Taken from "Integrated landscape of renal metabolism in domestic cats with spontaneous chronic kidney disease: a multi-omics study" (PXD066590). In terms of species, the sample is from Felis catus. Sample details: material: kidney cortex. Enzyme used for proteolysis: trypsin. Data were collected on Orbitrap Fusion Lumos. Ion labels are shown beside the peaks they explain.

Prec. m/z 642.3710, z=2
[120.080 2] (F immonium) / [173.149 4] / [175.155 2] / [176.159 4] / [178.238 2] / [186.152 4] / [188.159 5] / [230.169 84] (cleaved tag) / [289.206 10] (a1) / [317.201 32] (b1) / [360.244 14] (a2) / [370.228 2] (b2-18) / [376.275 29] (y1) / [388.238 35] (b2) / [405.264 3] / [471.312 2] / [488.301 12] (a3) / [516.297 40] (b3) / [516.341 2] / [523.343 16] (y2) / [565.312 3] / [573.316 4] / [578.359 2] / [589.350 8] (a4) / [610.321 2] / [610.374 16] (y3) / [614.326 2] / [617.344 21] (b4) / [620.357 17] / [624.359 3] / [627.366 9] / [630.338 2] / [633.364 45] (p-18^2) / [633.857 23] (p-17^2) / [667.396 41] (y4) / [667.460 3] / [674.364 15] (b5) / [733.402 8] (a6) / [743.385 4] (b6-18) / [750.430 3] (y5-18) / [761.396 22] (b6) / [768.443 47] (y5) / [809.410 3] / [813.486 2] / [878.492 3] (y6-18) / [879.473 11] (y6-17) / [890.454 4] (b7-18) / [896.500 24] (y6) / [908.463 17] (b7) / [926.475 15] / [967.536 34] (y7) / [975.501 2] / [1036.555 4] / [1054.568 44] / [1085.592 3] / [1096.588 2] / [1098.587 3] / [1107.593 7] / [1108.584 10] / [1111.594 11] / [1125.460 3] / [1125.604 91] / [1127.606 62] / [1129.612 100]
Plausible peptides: {"[TMT6plex]-SAQTGSFK[TMT6plex]": 0.99}
PTMs: a TMT 6/10/11-plex tag on the N-terminus and a TMT 6/10/11-plex tag on K8 | Molecular formula: C51[13C]8H96N12[15N]2O17 | Calculated monoisotopic mass: 1282.7287 Da | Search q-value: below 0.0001 | Protein: ATP synthase subunit g, mitochondrial (ATP5MG, A0ABI8A946) | Position in protein: 59-66 | Observed mass: 1282.727 Da | Residues the ladder does not order: none